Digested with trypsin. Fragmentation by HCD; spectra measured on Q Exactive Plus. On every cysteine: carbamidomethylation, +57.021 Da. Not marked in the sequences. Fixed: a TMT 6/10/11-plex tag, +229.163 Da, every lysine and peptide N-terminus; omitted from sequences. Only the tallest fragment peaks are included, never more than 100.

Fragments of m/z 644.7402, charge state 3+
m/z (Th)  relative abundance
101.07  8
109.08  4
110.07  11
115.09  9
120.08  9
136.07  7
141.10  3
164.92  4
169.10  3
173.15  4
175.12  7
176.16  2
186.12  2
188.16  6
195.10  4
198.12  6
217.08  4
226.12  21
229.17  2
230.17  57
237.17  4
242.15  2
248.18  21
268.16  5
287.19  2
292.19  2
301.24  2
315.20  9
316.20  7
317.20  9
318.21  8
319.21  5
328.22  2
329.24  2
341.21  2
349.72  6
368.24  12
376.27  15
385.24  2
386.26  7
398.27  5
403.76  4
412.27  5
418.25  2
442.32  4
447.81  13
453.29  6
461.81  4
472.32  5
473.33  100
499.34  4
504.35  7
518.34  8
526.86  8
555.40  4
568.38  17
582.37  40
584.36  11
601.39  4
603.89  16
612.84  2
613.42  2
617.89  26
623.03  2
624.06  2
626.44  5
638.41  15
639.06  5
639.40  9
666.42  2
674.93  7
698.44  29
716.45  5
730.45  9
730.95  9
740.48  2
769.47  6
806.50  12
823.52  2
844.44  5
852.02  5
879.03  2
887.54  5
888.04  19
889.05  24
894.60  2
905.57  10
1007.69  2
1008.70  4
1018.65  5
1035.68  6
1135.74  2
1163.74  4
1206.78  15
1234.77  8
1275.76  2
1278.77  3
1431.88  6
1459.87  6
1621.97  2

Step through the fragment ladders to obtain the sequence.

A neutral mass of 1931.199 Da follows from the precursor at m/z 644.7402 with charge 3+.

From a start of water plus a proton (19.018), the y ions read from the C-terminal end:
y1 376.27: +357.25 = K(+229.16)
y2 473.33: +97.06 = P
y3 601.39: +128.06 = Q
y4 698.44: +97.05 = P
y5 769.47: +71.03 = A
Remaining mass between the last y ion and MH+: 1162.74 = residues not identified by this step

b series, reading in from the N-terminus, initial value a proton (1.007):
b1 287.19: +286.18 = G with the terminal +229.16
b2 386.26: +99.07 = V
b3 499.34: +113.08 = L/I
b? 1035.68: +536.34 = residues not identified by this step
b? 1163.74: +128.06 = Q
b? 1234.77: +71.03 = A
b? 1459.87: +225.10 = possibly P + Q (order not shown)
Whole peptide (MH+, less water) minus the last b ion: 454.33 = possibly K(+229.16) + P (order not shown)

Sequence with mass gaps: GVL[536.34]QAPQPK. L stands for leucine or isoleucine, which have the same mass.

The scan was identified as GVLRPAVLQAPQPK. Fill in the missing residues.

536.34 = RPAVL (calculated 536.343)
The peptide's calculated mass is 1931.209 Da.

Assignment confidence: very high
Peaks accounted for: imm Q (101.07); internal PA-CO (141.10); internal PA (169.10); internal PQ-CO (198.12); internal PQ (226.12); cleaved tag (230.17); y2(2+) (237.17); internal LQ (242.15); internal PAV (268.16); b1 (287.19); b4(2+) (328.22); y4-NH3(2+) (341.21); y4(2+) (349.72); b5-NH3(2+) (368.24); y1 (376.27); y5(2+) (385.24); b2 (386.26); b6-NH3(2+) (403.76); b6(2+) (412.27); b7-NH3(2+) (453.29); b7(2+) (461.81); y2 (473.33); b3 (499.34); b8(2+) (518.34); b9(2+) (582.37); y3-NH3 (584.36); y3 (601.39); b10(2+) (617.89); b4-NH3 (638.41); parent-NH3(3+) (639.06); parent-NH3(3+)+i (639.40); b11(2+) (666.42); y4 (698.44); b12(2+) (730.45); b12(2+)+i (730.95); y5 (769.47); b6-NH3 (806.50); b7-NH3 (905.57); a8 (1007.69); b8-NH3 (1018.65); b8 (1035.68); a9 (1135.74); b9 (1163.74); a10 (1206.78); b10 (1234.77); b12 (1459.87)